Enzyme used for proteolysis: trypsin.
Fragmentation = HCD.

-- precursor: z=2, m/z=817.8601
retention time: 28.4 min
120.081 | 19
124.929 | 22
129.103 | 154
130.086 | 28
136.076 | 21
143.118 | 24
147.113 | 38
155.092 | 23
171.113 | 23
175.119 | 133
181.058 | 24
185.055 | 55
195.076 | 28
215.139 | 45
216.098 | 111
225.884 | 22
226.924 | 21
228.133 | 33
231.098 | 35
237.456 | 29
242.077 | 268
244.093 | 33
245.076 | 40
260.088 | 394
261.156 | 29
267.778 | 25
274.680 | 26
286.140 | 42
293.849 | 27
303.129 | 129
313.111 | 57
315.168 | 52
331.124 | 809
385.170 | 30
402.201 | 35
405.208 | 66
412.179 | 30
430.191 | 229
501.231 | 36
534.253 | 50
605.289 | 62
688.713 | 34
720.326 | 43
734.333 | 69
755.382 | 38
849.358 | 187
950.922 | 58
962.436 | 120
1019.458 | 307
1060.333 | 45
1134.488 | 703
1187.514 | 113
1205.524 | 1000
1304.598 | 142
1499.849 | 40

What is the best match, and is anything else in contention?
DSGAVAN[Deamidated]GLDEAETER (almost certain)

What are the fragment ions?
143.118: internal AV-CO; 171.113: internal AV; 175.119: y1+; 185.055: b2-H2O+; 216.098: internal SGA; 228.133: internal GAV; 231.098: internal ET; 242.077: b3-H2O+; 244.093: internal AN[Deamidated]G; 245.076: internal DE; 260.088: b3+; 286.140: internal VAN[Deamidated]; 303.129: a4+; 313.111: b4-H2O+; 315.168: internal SGAV; 331.124: b4+; 405.208: y3+; 412.179: b5-H2O+; 430.191: b5+; 501.231: b6+; 534.253: y4+; 605.289: y5+; 734.333: y6+; 849.358: y7+; 962.436: y8+; 1019.458: y9+; 1134.488: y10+; 1187.514: y11-H2O+; 1205.524: y11+; 1304.598: y12+

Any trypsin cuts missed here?
No.